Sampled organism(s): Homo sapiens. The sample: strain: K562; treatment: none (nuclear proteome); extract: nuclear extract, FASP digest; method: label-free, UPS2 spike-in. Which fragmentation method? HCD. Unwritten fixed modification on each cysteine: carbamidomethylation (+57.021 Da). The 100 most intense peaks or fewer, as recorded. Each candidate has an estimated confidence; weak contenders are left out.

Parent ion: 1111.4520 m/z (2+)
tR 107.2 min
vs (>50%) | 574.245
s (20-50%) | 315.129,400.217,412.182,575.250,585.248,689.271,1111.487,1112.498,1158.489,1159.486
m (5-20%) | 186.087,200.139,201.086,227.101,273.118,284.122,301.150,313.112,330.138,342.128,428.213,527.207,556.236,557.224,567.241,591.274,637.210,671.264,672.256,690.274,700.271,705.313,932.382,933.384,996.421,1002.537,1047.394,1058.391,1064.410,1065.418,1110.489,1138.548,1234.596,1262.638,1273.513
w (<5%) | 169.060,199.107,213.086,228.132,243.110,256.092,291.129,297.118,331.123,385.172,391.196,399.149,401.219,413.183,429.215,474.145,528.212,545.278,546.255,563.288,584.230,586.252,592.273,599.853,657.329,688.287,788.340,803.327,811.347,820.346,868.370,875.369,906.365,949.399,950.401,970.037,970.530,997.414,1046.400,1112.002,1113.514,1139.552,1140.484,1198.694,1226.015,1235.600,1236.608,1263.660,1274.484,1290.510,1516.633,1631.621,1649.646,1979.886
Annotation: 291.129 y3 +QGS, 574.245 y6 +PEG, 689.271 y7 +D, 788.340 y8 +V, 875.369 y9 +S, 932.382 y10 +G, 1158.489 y12 +PE, 1273.513 y13 +D, 1631.621 y16 +NDE, 201.086 b2 +AE, 315.129 b3 +N, 428.213 b4 +I, 591.274 b5 +Y, 705.313 b6 +N, 820.346 b7 +D, 949.399 b8 +E, 1064.410 b9 +D, 1290.510 b11 +PE, 273.118 y3-H2O, 330.138 y4-H2O, 331.123 y4-NH3, 556.236 y6-H2O, 557.224 y6-NH3, 671.264 y7-H2O, 1140.484 y12-H2O, 297.118 b3-H2O, 688.287 b6-NH3, 803.327 b7-NH3, 1046.400 b9-H2O, 1047.394 b9-NH3, 400.217 a4, 186.087 int. GQ, 199.107 int. PE-CO, 200.139 int. NI-CO, 213.086 int. DP, 227.101 int. PE, 228.132 int. NI, 243.110 int. GQG, 284.122 int. PEG, 342.128 int. EDP, 391.196 int. NIY, 399.149 int. DPEG, 412.182 int. PEGQ, 474.145 int. NDED, 585.248 int. PEGSVD, 401.219 a4 13C, 413.183 int. PEGQ 13C, 429.215 b4 13C, 575.250 y6 13C, 586.252 int. PEGSVD 13C, 592.273 b5 13C, 690.274 y7 13C, 933.384 y10 13C, 950.401 b8 13C, 1065.418 b9 13C, 1159.486 y12 13C
Possible identities: {"AENIYNDEDPEGSVDPEGQGS": "almost certain, 99%"}
Modified residues: none
Formula: C90H132N24O42
Explained intensity: 69%
Species: Homo sapiens
Order taken from the database: A1-E2, P10-E11, P16-G18, Q19-S21